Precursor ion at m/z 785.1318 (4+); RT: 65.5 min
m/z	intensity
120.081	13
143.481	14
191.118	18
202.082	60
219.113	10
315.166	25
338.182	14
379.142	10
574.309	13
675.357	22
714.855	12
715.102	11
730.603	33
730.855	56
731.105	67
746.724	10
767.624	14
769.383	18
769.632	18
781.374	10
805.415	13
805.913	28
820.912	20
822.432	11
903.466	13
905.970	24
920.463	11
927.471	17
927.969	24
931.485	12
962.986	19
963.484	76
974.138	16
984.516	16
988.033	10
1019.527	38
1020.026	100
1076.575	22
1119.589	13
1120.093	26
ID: AFC(+57.02)M(+15.99)M(+15.99)VQSLAINVHDLMLQDITHVYR
Posterior probability: 0.90
Modified residues: carbamidomethylation on C3, oxidation on M4 and oxidation on M5
Chemical formula: C136H217N37O40S4
Monoisotopic mass: 3136.4966 Da
Error: +0.5 ppm
Explained intensity: 48%
Backbone bonds with an ion: 11 of 25
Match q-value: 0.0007
Protein: Condensin complex subunit 1 (dpy-28, Q9U2M1)
Organism: Caenorhabditis elegans
Order not shown by the fragments: A1-F2, V6-Q7, S8-L9, A10-I11, N12-V13, H14-Q19, D20-I21, H23-V24, Y25-R26
Annotated peaks:
120.081	13	imm F
143.481	14	?
191.118	18	a2
202.082	60	?
219.113	10	b2
315.166	25	int. VQS
338.182	14	y2
379.142	10	b3
574.309	13	y4
675.357	22	y5
714.855	12	?
715.102	11	?
730.603	33	y24++++
730.855	56	y24++++ 13C
731.105	67	y24++++ 13C2
746.724	10	y19+++
767.624	14	?
769.383	18	?
769.632	18	?
781.374	10	?
805.415	13	?
805.913	28	?
820.912	20	y13++
822.432	11	y21+++
903.466	13	y7
905.970	24	?
920.463	11	y23+++
927.471	17	y15++
927.969	24	y15++ 13C
931.485	12	?
962.986	19	?
963.484	76	?
974.138	16	?
984.516	16	?
988.033	10	?
1019.527	38	y17++
1020.026	100	?
1076.575	22	?
1119.589	13	y19++
1120.093	26	y19++ 13C

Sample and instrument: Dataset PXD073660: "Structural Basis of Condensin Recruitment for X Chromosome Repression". The analysed material came from Caenorhabditis elegans. The proteins had been digested by trypsin. The mass spectrometer used for acquisition was Orbitrap Ascend.